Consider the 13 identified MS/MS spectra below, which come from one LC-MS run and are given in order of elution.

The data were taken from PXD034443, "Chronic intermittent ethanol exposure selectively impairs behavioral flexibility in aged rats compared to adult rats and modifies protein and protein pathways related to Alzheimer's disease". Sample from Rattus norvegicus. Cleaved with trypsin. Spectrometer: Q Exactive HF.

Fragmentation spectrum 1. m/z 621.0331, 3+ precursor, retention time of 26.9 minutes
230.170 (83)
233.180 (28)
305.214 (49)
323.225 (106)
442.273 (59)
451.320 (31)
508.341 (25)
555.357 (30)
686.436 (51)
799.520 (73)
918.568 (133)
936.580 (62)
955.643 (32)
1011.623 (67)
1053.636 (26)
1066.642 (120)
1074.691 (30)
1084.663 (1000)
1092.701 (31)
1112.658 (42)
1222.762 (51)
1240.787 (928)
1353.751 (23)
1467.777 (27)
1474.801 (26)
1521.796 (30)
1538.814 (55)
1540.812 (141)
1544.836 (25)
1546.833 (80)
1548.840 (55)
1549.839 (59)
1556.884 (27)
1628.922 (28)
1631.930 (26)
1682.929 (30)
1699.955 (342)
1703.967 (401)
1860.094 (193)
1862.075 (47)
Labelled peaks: 451.320 [y1] | 508.341 [y2] | 1353.751 [b6] | 305.214 [tag ion]
Best candidate: (tmtpro)-TQEK(tmtpro)EEGK(tmtpro)
Estimated confidence: 0.90
Could also be: none

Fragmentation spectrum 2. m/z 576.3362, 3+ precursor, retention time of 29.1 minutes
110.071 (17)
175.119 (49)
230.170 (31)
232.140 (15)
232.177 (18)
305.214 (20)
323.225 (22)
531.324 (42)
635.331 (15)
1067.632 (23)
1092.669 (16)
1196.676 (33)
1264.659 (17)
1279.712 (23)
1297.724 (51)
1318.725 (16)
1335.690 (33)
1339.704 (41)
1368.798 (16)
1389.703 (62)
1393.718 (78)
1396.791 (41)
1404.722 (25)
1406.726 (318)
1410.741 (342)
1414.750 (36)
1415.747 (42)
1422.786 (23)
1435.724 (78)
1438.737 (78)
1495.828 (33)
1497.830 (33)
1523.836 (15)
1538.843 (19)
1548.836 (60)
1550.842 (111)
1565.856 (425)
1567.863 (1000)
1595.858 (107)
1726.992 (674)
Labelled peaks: 175.119 [y1] | 232.140 [y2] | 531.324 [y5] | 1092.669 [y7] | 635.331 [b3] | 1067.632 [b4] | 1196.676 [b5] | 1297.724 [b6] | 1396.791 [b7] | 1318.725 [y9-NH3] | 1279.712 [b6-H2O] | 1368.798 [a7] | 1726.992 [parent] | 305.214 [tag ion]
Best candidate: (tmtpro)-SNEK(tmtpro)ETVVGR
Estimated confidence: 0.90
Could also be: none

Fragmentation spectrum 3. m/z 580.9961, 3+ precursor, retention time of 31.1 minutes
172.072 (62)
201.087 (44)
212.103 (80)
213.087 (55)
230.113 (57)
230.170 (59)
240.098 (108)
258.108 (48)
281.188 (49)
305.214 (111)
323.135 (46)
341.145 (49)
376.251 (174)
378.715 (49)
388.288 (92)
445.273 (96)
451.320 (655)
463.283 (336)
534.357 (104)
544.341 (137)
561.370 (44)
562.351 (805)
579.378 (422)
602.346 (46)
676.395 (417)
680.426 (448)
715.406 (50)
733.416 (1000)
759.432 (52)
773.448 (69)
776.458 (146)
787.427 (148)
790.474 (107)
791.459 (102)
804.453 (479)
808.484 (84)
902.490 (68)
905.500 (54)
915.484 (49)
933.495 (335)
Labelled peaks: 451.320 [y1] | 579.378 [y2] | 680.426 [y3] | 808.484 [y4] | 376.251 [b1] | 463.283 [b2] | 562.351 [b3] | 676.395 [b4] | 733.416 [b5] | 804.453 [b6] | 933.495 [b7] | 561.370 [y2-H2O] | 790.474 [y4-H2O] | 791.459 [y4-NH3] | 445.273 [b2-H2O] | 544.341 [b3-H2O] | 715.406 [b5-H2O] | 787.427 [b6-NH3] | 915.484 [b7-H2O] | 534.357 [a3] | 776.458 [a6] | 905.500 [a7] | 172.072 [int(NG)] | 201.087 [int(AE)] | 212.103 [int(QT-H2O)] | 230.113 [int(QT)] | 240.098 [int(EQ-H2O)] | 258.108 [int(EQ)] | 305.214 [tag ion]
Best candidate: (tmtpro)-ASVNGAEQTQK(tmtpro)
Estimated confidence: 0.99
Could also be: none

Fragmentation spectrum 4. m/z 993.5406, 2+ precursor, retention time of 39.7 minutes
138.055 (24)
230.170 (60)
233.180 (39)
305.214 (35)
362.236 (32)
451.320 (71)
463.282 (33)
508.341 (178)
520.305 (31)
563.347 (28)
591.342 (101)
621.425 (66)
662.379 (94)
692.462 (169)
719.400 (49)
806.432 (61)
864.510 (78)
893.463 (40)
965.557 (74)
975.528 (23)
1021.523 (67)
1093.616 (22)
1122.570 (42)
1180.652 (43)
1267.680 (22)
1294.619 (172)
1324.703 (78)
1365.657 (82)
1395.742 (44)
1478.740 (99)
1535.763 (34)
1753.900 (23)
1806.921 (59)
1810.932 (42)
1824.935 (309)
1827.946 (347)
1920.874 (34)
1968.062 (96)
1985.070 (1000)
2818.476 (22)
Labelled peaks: 451.320 [y1] | 508.341 [y2] | 621.425 [y3] | 692.462 [y4] | 864.510 [y6] | 965.557 [y7] | 1093.616 [y8] | 1180.652 [y9] | 1267.680 [y10] | 1324.703 [y11] | 1395.742 [y12] | 362.236 [b1] | 463.282 [b2] | 520.305 [b3] | 591.342 [b4] | 662.379 [b5] | 719.400 [b6] | 806.432 [b7] | 893.463 [b8] | 1021.523 [b9] | 1122.570 [b10] | 1294.619 [b12] | 1365.657 [b13] | 1478.740 [b14] | 1535.763 [b15] | 563.347 [a4] | 305.214 [tag ion]
Best candidate: (tmtpro)-GTGAAGSSQTGDALGK(tmtpro)
Estimated confidence: 0.99
Could also be: none

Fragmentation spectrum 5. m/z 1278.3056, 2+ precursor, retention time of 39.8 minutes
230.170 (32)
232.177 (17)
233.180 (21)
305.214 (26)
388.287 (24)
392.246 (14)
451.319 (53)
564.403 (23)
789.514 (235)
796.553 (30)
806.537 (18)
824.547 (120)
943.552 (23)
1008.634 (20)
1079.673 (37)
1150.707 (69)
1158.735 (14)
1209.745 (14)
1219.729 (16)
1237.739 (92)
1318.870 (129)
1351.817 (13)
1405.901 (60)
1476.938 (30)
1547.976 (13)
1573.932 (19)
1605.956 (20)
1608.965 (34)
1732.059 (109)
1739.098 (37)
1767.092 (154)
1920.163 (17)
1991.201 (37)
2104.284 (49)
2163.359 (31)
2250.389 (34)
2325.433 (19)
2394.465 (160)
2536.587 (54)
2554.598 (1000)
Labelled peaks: 451.319 [y1] | 564.403 [y2] | 789.514 [y5] | 1318.870 [y7] | 1405.901 [y8] | 1476.938 [y9] | 1547.976 [y10] | 1732.059 [y12] | 392.246 [b1] | 824.547 [b2] | 1008.634 [b4] | 1079.673 [b5] | 1150.707 [b6] | 1237.739 [b7] | 1767.092 [b9] | 806.537 [b2-H2O] | 1219.729 [b7-H2O] | 796.553 [a2] | 1209.745 [a7] | 1739.098 [a9] | 305.214 [tag ion]
Best candidate: (tmtpro)-SK(tmtpro)PSAASPK(tmtpro)PGALK(tmtpro)
Estimated confidence: 0.99
Could also be: none

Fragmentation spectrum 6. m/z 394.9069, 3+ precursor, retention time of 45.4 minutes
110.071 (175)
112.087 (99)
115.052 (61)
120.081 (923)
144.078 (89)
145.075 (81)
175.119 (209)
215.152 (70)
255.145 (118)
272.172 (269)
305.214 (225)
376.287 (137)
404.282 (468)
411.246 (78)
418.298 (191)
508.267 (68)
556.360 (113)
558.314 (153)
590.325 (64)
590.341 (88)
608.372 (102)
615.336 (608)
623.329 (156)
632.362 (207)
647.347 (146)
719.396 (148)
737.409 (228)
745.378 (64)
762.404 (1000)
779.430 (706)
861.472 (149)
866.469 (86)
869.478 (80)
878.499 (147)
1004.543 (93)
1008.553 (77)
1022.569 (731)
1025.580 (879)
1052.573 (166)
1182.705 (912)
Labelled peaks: 175.119 [y1] | 272.172 [y2] | 632.362 [y5] | 779.430 [y6] | 404.282 [b1] | 608.372 [b3] | 255.145 [y2-NH3] | 411.246 [y3-NH3] | 558.314 [y4-NH3] | 615.336 [y5-NH3] | 762.404 [y6-NH3] | 376.287 [a1] | 1182.705 [parent] | 508.267 [int(FGFR)] | 112.087 [immonium R-NH3] | 120.081 [immonium F] | 305.214 [tag ion]
Best candidate: (tmtpro)-VFGFRPR
Estimated confidence: 0.99
Could also be: none

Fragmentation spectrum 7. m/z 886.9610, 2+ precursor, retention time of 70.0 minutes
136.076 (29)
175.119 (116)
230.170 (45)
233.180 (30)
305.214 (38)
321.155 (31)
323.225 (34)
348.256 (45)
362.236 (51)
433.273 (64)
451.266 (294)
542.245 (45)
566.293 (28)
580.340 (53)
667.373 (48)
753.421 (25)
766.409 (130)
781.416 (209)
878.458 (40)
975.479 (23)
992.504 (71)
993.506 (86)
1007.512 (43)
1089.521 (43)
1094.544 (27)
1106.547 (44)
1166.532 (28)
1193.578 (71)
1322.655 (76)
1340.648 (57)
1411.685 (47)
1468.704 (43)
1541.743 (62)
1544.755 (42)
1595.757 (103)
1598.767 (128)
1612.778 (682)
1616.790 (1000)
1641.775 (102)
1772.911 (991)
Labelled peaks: 175.119 [y1] | 451.266 [y3] | 566.293 [y4] | 766.409 [y6] | 992.504 [y8] | 1106.547 [y9] | 1193.578 [y10] | 1340.648 [y11] | 1411.685 [y12] | 362.236 [b1] | 433.273 [b2] | 580.340 [b3] | 667.373 [b4] | 781.416 [b5] | 1007.512 [b7] | 1094.544 [b8] | 1322.655 [b10] | 321.155 [y2-NH3] | 975.479 [y8-NH3] | 1089.521 [y9-NH3] | 753.421 [a5] | 1772.911 [parent] | 542.245 [int(PESLD)] | 136.076 [immonium Y] | 305.214 [tag ion] | 993.506 [y8 iso1]
Best candidate: (tmtpro)-GAFSNPESLDLYR
Estimated confidence: 0.99
Could also be: none

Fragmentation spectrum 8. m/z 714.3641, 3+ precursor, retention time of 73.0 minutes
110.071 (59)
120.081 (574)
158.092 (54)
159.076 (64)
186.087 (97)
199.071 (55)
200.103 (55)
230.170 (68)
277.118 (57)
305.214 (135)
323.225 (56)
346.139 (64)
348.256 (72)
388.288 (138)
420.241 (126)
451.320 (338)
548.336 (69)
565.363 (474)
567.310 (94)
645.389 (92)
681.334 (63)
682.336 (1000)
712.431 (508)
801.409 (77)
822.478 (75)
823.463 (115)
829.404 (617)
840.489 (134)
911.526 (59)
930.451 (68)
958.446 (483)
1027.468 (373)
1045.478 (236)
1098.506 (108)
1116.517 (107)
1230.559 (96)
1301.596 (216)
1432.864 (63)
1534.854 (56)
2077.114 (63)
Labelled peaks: 451.320 [y1] | 565.363 [y2] | 712.431 [y3] | 840.489 [y4] | 911.526 [y5] | 420.241 [b1] | 567.310 [b2] | 682.336 [b3] | 829.404 [b4] | 958.446 [b5] | 1045.478 [b6] | 1116.517 [b7] | 1230.559 [b8] | 1301.596 [b9] | 548.336 [y2-NH3] | 822.478 [y4-H2O] | 823.463 [y4-NH3] | 1027.468 [b6-H2O] | 1098.506 [b7-H2O] | 801.409 [a4] | 930.451 [a5] | 158.092 [int(AN-CO)] | 159.076 [int(SA)] | 186.087 [int(AN)] | 200.103 [int(AQ)] | 277.118 [int(FE)] | 120.081 [immonium F] | 305.214 [tag ion]
Best candidate: (tmtpro)-DFDFESANAQFNK(tmtpro)
Estimated confidence: 0.99
Could also be: none

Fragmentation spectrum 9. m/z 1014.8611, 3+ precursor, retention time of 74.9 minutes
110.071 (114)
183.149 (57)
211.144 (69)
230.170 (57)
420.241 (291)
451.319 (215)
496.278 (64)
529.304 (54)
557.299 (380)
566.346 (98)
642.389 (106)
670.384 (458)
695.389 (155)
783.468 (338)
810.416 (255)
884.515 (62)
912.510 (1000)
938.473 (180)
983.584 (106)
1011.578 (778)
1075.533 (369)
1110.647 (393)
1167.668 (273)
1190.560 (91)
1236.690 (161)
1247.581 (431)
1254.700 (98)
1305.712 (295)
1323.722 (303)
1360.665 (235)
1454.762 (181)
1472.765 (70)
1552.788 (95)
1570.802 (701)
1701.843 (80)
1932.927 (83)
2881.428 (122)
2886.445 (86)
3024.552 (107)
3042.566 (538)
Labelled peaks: 451.319 [y1] | 566.346 [y2] | 695.389 [y3] | 810.416 [y4] | 938.473 [y5] | 1075.533 [y6] | 1190.560 [y7] | 1247.581 [y8] | 1360.665 [y9] | 1570.802 [y11] | 1701.843 [y12] | 1932.927 [y15] | 420.241 [b1] | 557.299 [b2] | 670.384 [b3] | 783.468 [b4] | 912.510 [b5] | 1011.578 [b6] | 1110.647 [b7] | 1167.668 [b8] | 1254.700 [b9] | 1472.765 [b11] | 1552.788 [y11-H2O] | 1236.690 [b9-H2O] | 1323.722 [b10-H2O] | 1454.762 [b11-H2O] | 529.304 [a2] | 642.389 [a3] | 884.515 [a5] | 983.584 [a6] | 3042.566 [parent] | 183.149 [int(PL-CO)] | 211.144 [int(PL)] | 496.278 [int(PLIGD)] | 110.071 [immonium H]
Best candidate: (tmtpro)-DHIIEVVGSSMPLIGDHQDEDK(tmtpro)
Estimated confidence: 0.99
Could also be: none

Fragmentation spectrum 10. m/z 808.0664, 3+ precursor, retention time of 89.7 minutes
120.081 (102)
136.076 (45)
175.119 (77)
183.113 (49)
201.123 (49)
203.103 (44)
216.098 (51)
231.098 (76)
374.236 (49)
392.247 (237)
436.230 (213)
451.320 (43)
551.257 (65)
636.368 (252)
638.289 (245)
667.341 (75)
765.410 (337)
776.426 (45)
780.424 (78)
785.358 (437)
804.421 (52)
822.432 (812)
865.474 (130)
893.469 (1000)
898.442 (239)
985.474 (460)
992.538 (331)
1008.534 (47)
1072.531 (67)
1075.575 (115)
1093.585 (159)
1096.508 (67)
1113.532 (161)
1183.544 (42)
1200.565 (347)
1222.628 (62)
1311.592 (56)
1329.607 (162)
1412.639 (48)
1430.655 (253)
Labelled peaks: 175.119 [y1] | 436.230 [y3] | 551.257 [y4] | 638.289 [y5] | 785.358 [y6] | 898.442 [y7] | 985.474 [y8] | 1113.532 [y9] | 1200.565 [y10] | 1329.607 [y11] | 1430.655 [y12] | 392.247 [b1] | 636.368 [b3] | 765.410 [b4] | 822.432 [b5] | 893.469 [b6] | 992.538 [b7] | 1093.585 [b8] | 1222.628 [b9] | 1096.508 [y9-NH3] | 1183.544 [y10-NH3] | 1311.592 [y11-H2O] | 1412.639 [y12-H2O] | 804.421 [b5-H2O] | 1075.575 [b8-H2O] | 865.474 [a6] | 183.113 [int(VT-H2O)] | 201.123 [int(VT)] | 203.103 [int(TE-CO)] | 216.098 [int(SQ)] | 231.098 [int(TE)] | 120.081 [immonium F]
Best candidate: (tmtpro)-SPFEGAVTESQSLFSDNFR
Estimated confidence: 0.99
Could also be: none

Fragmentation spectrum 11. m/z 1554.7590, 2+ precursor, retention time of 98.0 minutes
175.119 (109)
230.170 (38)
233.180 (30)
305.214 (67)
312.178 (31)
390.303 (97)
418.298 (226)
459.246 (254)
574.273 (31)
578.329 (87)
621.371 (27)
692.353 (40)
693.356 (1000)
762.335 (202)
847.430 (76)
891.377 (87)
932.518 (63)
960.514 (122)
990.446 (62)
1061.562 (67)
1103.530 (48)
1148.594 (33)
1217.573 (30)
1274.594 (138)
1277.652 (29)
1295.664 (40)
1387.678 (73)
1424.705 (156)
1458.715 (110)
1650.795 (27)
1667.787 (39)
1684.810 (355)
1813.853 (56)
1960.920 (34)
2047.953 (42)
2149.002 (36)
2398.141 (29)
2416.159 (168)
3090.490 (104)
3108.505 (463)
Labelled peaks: 175.119 [y1] | 312.178 [y2] | 459.246 [y3] | 574.273 [y4] | 762.335 [y6] | 891.377 [y7] | 990.446 [y8] | 1103.530 [y9] | 1217.573 [y10] | 1274.594 [y11] | 1387.678 [y12] | 1458.715 [y13] | 1684.810 [y15] | 1813.853 [y16] | 1960.920 [y17] | 2047.953 [y18] | 2149.002 [y19] | 2416.159 [y22] | 418.298 [b1] | 578.329 [b2] | 693.356 [b3] | 847.430 [b5] | 960.514 [b6] | 1061.562 [b7] | 1148.594 [b8] | 1295.664 [b9] | 1424.705 [b10] | 1650.795 [b12] | 1667.787 [y15-NH3] | 2398.141 [y22-H2O] | 1277.652 [b9-H2O] | 390.303 [a1] | 932.518 [a6] | 3108.505 [parent] | 305.214 [tag ion]
Best candidate: (tmtpro)-IC(cam)DPGLTSFEPEALGNLVEGMDFHR
Estimated confidence: 0.99
Could also be: none

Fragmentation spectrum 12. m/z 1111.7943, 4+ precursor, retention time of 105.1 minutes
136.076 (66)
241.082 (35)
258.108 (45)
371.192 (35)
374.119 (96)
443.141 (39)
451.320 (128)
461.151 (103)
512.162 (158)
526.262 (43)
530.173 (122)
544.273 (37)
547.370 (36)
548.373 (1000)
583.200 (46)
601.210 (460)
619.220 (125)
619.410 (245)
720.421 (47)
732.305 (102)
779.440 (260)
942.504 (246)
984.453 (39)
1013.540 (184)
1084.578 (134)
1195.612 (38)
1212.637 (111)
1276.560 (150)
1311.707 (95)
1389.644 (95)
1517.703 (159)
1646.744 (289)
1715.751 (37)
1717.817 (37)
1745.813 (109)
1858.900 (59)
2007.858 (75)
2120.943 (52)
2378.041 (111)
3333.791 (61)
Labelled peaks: 451.320 [y1] | 548.373 [y2] | 619.410 [y3] | 779.440 [y4] | 942.504 [y5] | 1013.540 [y6] | 1084.578 [y7] | 1212.637 [y8] | 1311.707 [y9] | 374.119 [b3] | 461.151 [b4] | 619.220 [b6] | 732.305 [b7] | 1715.751 [b15] | 2007.858 [b17] | 2120.943 [b18] | 2378.041 [b20] | 1517.703 [b28++] | 1195.612 [y8-NH3] | 241.082 [b2-H2O] | 443.141 [b4-H2O] | 530.173 [b5-H2O] | 601.210 [b6-H2O] | 258.108 [int(QE)] | 371.192 [int(ELQ)] | 136.076 [immonium Y]
Best candidate: (ac)-SEDSSALPWSINRDDYELQEVIGSGATAVVQAAYC(cam)APK(tmtpro)
Estimated confidence: 0.90
Could also be: none

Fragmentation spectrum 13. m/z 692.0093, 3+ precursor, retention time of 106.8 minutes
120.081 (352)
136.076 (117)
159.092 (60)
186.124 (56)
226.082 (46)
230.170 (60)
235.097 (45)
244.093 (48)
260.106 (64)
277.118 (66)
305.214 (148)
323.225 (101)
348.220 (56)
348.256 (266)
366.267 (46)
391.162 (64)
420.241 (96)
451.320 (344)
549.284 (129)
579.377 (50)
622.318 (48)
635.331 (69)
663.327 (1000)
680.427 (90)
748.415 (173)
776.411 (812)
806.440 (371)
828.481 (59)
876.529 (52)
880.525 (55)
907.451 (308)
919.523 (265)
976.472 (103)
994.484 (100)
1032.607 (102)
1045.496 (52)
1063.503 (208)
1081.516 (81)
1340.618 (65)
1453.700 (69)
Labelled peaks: 420.241 [b1] | 549.284 [b2] | 663.327 [b3] | 776.411 [b4] | 907.451 [b5] | 994.484 [b6] | 1081.516 [b7] | 1340.618 [b9] | 1453.700 [b10] | 976.472 [b6-H2O] | 1063.503 [b7-H2O] | 635.331 [a3] | 748.415 [a4] | 226.082 [int(EN-H2O)] | 244.093 [int(EN)] | 260.106 [int(MQ)] | 277.118 [int(FE)] | 391.162 [int(FEN)] | 120.081 [immonium F] | 305.214 [tag ion]
Best candidate: (tmtpro)-DENIMSSMQLFENVI
Estimated confidence: 0.99
Could also be: none
Further peaks fit a co-eluting peptide: (tmtpro)-MADAIILAIAGGQELLAQTQK(tmtpro) (4+), giving 451.320 [y1] | 579.377 [y2] | 622.318 [b3] | 680.427 [y3] | 806.440 [b5] | 919.523 [b6] | 1032.607 [b7]